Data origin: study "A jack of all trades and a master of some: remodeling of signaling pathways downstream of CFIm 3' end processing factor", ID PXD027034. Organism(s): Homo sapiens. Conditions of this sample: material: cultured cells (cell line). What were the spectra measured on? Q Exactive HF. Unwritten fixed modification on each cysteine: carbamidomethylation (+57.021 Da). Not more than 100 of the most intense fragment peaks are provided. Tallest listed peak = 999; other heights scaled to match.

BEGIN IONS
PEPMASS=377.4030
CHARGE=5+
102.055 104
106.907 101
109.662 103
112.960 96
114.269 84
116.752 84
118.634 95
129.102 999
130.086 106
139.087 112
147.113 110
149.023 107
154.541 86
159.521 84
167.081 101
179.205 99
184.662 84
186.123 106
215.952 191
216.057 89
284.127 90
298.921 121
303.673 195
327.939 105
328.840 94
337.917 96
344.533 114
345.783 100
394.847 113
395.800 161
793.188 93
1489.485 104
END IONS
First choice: unidentified
Measured neutral mass: 1881.979 Da